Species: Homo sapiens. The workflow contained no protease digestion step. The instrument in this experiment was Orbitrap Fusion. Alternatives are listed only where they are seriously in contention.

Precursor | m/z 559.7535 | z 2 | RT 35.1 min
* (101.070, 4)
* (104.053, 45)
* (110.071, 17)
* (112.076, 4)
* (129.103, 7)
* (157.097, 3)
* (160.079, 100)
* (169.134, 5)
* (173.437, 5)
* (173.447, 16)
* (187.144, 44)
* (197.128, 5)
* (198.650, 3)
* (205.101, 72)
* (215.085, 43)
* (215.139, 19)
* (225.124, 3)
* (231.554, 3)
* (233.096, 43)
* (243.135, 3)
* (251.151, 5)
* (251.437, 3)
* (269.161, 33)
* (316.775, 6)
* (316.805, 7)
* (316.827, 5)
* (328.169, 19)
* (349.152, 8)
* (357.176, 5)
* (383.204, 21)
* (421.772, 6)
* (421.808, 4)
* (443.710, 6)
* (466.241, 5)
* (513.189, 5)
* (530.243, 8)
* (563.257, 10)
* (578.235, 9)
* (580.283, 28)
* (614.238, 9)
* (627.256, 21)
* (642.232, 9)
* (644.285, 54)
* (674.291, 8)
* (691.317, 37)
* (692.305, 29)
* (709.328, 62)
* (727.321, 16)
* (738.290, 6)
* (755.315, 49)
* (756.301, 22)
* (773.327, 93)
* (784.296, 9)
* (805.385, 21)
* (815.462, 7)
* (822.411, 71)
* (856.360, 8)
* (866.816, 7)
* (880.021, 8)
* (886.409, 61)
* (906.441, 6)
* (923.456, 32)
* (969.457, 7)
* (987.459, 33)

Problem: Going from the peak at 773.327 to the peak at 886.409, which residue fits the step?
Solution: The distance between the peaks is 113.082, which fits the residue mass of leucine or isoleucine (L/I), 113.084.

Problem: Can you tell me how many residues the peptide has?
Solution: A total of 9 residues.

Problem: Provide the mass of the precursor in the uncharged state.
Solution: The expression (m/z − 1.00728) × 2 evaluates to 1117.492 Da.

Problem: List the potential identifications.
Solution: MTIENM[Oxidation]NHL
Estimated confidence: secure
Alternatives: none in contention

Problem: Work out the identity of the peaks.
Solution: M immonium (104.05); H immonium (110.07); int TI-CO (187.14); int TI-H2O (197.13); a2 (205.10); b2-H2O (215.09); int TI (215.14); int IE-H2O (225.12); b2 (233.10); int IE (243.14); y2-H2O (251.15); y2 (269.16); b3-H2O (328.17); int IEN (357.18); y3 (383.20); y7++ (443.71); y4-CH4SO (466.24); int NM[Oxidation]NH (513.19); y4 (530.24); y5-CH4SO (580.28); y5-NH3 (627.26); y5 (644.29); y6-CH4SO (709.33); y6-H2O (755.32); y6-NH3 (756.30); y6 (773.33); y7-CH4SO (822.41); y7 (886.41); y8-CH4SO (923.46); y8-H2O (969.46); y8 (987.46)